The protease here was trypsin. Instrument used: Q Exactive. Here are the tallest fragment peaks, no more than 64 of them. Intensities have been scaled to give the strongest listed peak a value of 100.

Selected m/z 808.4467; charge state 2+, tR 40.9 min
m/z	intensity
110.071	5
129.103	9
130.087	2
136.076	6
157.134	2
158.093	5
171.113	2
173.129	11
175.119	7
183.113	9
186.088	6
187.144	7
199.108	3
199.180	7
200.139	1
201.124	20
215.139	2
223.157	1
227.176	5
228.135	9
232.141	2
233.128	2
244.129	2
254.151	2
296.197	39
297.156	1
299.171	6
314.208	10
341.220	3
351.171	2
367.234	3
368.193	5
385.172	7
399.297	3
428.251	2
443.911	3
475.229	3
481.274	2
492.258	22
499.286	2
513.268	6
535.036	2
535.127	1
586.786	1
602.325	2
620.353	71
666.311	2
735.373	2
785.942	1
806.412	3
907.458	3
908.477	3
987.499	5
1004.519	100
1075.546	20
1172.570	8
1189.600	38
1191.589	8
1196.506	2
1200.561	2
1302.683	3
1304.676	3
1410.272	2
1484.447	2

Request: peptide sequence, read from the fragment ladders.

The precursor appears at m/z 808.4467 with charge 2+; its neutral mass is 1614.879 Da.

y series from the C-terminal end, starting value H2O + H+ (19.018):
y1 175.119: +156.101 = R
y2 232.141: +57.022 = G
y4 492.258: +260.117 = perhaps L/I + M(+15.99), or P + Y (order unknown)
y5 620.353: +128.095 = K
y6 735.373: +115.020 = D
y7 806.412: +71.039 = A
y8 907.458: +101.046 = T
y9 1004.519: +97.061 = P
y10 1075.546: +71.027 = A
y11 1189.600: +114.054 = N
y12 1302.683: +113.083 = L/I
The gap from the last y ion to the whole peptide (MH+) is 313.20, which corresponds to a gap that this step does not resolve

b-ion ladder, read starting at the N-terminus, from a single proton (1.007):
b2 201.124: +200.117 = perhaps L/I + S, or T + V (order unknown)
b3 314.208: +113.084 = L/I

The steps fix <200.117>LLNAPTADK<260.117>GR, where a mass stands for residues that they leave open. Any L could be I.

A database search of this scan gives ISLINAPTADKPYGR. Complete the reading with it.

The gap of 200.117 is IS, calculated 200.116.
The gap of 260.117 is PY, calculated 260.116.
Total: 1614.873 Da calculated, 1614.879 Da from the precursor.

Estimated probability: 0.99
Explained peaks: 136.076 [imm. Y], 158.093 [y1-NH3], 171.113 [int(PT-CO)], 173.129 [a2], 175.119 [y1], 183.113 [b2-H2O], 186.088 [int(NA)], 199.108 [int(PT)], 199.180 [int(LI-CO)], 200.139 [int(IN-CO)], 201.124 [b2], 227.176 [int(LI)], 228.135 [int(IN)], 232.141 [y2], 244.129 [int(DK)], 296.197 [b3-H2O], 299.171 [int(INA)], 314.208 [b3], 341.220 [int(LIN)], 385.172 [int(PTAD)], 428.251 [int(SLIN)], 475.229 [y4-NH3], 492.258 [y4], 513.268 [int(PTADK)], 586.786 [y11-NH3++], 620.353 [y5], 735.373 [y6], 806.412 [y7], 907.458 [y8], 987.499 [y9-NH3], 1004.519 [y9], 1075.546 [y10], 1172.570 [y11-NH3], 1189.600 [y11], 1302.683 [y12]